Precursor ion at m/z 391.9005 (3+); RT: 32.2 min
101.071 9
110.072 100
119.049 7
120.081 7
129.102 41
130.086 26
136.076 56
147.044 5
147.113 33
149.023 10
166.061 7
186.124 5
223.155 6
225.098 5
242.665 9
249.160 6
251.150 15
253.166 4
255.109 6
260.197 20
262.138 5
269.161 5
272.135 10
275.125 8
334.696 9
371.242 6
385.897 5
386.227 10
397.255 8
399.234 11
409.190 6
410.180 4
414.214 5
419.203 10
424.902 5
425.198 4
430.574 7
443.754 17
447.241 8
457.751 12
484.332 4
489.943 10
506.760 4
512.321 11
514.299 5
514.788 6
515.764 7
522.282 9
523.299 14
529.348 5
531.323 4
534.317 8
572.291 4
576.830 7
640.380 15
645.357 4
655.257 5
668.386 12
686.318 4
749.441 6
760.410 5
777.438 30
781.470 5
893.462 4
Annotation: 147.11: y1; 260.20: y2; 397.26: y3; 534.32: y4; 399.23: b3; 512.32: b4; 640.38: b5; 777.44: b6; 457.75: b7++; 514.30: b8++; 129.10: y1-H2O; 130.09: y1-NH3; 645.36: y5-NH3; 443.75: y7-H2O++; 522.28: y8-NH3++; 253.17: b2-NH3; 760.41: b6-NH3; 371.24: a3; 749.44: a6; 385.90: p-H2O+++; 386.23: p-NH3+++; 223.16: internal HL-CO; 251.15: internal HL; 275.13: internal HH; 101.07: immonium Q; 110.07: immonium H
Candidate sequences:
#1 LREIQHHLK, probability 99%
Modified residues: none
Theoretical neutral mass: 1172.6778 Da
Error: +1.6 ppm
Backbone bonds with an ion: 6 of 8
Source protein: Endophilin-A1 (Sh3gl2, Q62420)
Residues: 151-159
Observed mass: 1172.680 Da
Specificity: one end was not made by the enzyme
Order taken from the database: L1-E3

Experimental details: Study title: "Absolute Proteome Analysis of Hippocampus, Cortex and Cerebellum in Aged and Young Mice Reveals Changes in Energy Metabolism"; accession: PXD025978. The material is from Mus musculus. Recorded for this sample: strain: C57BL/10J; extract: SDS lysate, MED FASP LysC and trypsin digest. Digestion protease: trypsin. MS/MS on Q Exactive HF, fragmentation by HCD.